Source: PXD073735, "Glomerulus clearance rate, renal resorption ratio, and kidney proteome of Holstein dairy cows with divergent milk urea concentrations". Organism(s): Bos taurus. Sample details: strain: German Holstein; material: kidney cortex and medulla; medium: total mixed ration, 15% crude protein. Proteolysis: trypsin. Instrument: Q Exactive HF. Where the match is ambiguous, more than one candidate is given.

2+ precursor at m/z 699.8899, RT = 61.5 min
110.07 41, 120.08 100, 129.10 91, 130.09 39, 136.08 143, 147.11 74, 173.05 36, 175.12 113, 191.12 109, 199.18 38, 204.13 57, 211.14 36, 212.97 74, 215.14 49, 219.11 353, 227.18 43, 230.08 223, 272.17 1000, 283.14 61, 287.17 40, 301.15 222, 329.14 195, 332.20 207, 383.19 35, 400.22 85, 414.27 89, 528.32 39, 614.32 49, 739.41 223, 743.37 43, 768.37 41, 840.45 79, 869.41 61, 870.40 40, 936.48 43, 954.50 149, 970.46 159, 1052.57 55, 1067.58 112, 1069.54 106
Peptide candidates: {"AFILNTPNNPLGK": 0.99}
Mods: none
Molecular formula: C64H103N17O18
Calculated mass: 1397.7667 Da
Explained intensity: 36%
Cleavages seen: 8 of 12
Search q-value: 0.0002
Observed mass: 1397.765 Da
Order not fixed by the main ion series: A1-F2, P7-N9, P10-L11
Assigned peaks:
110.07 41 [?], 120.08 100 [imm. F], 129.10 91 [y1-H2O], 130.09 39 [y1-NH3], 136.08 143 [?], 147.11 74 [y1], 173.05 36 [?], 175.12 113 [?], 191.12 109 [a2], 199.18 38 [?], 204.13 57 [y2], 211.14 36 [?], 212.97 74 [?], 215.14 49 [?], 219.11 353 [b2], 227.18 43 [?], 230.08 223 [?], 272.17 1000 [?], 283.14 61 [?], 287.17 40 [?], 301.15 222 [?], 329.14 195 [?], 332.20 207 [b3], 383.19 35 [?], 400.22 85 [?], 414.27 89 [y4], 528.32 39 [?], 614.32 49 [?], 739.41 223 [y7], 743.37 43 [?], 768.37 41 [?], 840.45 79 [y8], 869.41 61 [?], 870.40 40 [?], 936.48 43 [y9-H2O], 954.50 149 [y9], 970.46 159 [?], 1052.57 55 [?], 1067.58 112 [y10], 1069.54 106 [?]